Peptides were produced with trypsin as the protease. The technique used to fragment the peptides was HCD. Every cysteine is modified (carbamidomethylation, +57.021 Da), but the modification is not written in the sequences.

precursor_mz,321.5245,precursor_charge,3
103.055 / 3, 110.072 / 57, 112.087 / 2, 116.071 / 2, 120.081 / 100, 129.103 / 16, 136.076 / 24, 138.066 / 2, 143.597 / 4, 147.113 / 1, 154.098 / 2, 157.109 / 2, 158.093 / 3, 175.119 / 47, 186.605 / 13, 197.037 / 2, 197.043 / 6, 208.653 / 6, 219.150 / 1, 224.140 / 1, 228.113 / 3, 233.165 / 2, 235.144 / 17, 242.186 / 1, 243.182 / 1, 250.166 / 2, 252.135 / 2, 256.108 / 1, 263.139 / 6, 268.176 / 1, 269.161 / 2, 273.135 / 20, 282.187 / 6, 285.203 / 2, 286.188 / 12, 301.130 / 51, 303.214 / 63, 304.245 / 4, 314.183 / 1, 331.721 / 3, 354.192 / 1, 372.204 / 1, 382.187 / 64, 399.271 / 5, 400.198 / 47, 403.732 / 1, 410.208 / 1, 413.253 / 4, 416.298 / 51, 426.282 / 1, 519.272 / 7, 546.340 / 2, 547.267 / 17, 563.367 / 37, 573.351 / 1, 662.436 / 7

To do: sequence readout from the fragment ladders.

The precursor appears at m/z 321.5245 with charge 3+; its neutral mass is 961.552 Da.

Series: y; read from: C-terminus; start: water plus a proton (19.018):
y1 175.119: +156.101 = R
y2 303.214: +128.095 = K
y3 416.298: +113.084 = L/I
y4 563.367: +147.069 = F
y5 662.436: +99.069 = V
From the last y ion to the intact peptide (MH+): 300.12 = a gap that could be H + Y, or N + W

Start at 1.007 (a proton) and follow the b series from the N-terminus:
b2 301.130: +300.123 = a gap that could be H + Y, or N + W
b3 400.198: +99.068 = V
b4 547.267: +147.069 = F
Taking water and the last b ion from MH+ leaves 397.28 = a gap, not read here

What the steps support is {300.123}VFLKR; they leave the rest open. L is written for L/I.

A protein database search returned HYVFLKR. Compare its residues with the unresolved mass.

HY accounts for the 300.123 gap (calc. 300.122).
Whole peptide: calculated 961.550 Da, measured 961.552.

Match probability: 0.99
Assignments:
imm(H)	110.07
imm(R-NH3)	112.09
imm(F)	120.08
imm(Y)	136.08
y2-NH3(2+)	143.60
y1-H2O	157.11
y1-NH3	158.09
y1	175.12
y3(2+)	208.65
internal YV-CO	235.14
internal LK	242.19
internal YV	263.14
a2	273.14
y4(2+)	282.19
y2-H2O	285.20
y2-NH3	286.19
b2	301.13
y2	303.21
y5(2+)	331.72
a3	372.20
b3-H2O	382.19
y3-NH3	399.27
b3	400.20
internal YVF	410.21
y6(2+)	413.25
y3	416.30
a4	519.27
y4-NH3	546.34
b4	547.27
y4	563.37
y5	662.44